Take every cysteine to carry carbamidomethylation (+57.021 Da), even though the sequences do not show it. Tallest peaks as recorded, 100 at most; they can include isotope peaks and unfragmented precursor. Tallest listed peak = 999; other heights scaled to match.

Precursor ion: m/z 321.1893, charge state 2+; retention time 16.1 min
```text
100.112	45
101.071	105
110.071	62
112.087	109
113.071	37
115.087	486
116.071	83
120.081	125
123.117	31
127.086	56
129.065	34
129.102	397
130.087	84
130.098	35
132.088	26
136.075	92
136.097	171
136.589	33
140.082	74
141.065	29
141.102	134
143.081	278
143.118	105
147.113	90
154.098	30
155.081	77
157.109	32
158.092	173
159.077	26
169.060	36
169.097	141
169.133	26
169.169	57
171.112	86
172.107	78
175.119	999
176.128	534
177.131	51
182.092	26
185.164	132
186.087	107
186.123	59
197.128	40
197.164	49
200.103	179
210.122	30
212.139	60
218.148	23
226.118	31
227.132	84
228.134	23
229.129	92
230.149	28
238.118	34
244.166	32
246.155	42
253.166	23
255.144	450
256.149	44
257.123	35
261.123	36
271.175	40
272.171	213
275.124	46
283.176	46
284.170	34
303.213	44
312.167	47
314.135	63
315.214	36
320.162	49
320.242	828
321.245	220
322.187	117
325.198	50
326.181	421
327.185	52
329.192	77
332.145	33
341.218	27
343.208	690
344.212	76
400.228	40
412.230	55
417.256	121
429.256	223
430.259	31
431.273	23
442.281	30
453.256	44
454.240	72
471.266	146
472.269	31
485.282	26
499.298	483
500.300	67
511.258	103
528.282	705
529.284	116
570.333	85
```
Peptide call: AAGVPAR 0.99
Modified residues: none; Elemental formula: C27H48N10O8; Monoisotopic mass: 640.3657 Da; Intensity explained: 36%; Cleavages seen: 6 of 6; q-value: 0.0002; Source protein: Transglutaminase domain-containing protein (A4S10_00839, A0A045HW96); Protein positions: 97-103; Protein's organism: Mycobacterium tuberculosis; Observed mass: 640.364 Da
Identified fragments:
112.09  immonium R-NH3
115.09  a2
143.08  b2
157.11  y1-H2O
158.09  y1-NH3
172.11  a3
175.12  y1
182.09  b3-H2O
200.10  b3
228.13  internal-AGV
229.13  y2-NH3
246.16  y2
325.20  y3-H2O
326.18  y3-NH3
327.19  y3-NH3 M+1
343.21  y3
344.21  y3 M+1
442.28  y4
499.30  y5
500.30  y5 M+1
570.33  y6

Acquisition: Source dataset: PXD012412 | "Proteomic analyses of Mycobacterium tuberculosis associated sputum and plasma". The study's record names Mycobacterium tuberculosis and Homo sapiens. enzyme=trypsin. Mass spectrometer Q Exactive, fragmentation HCD.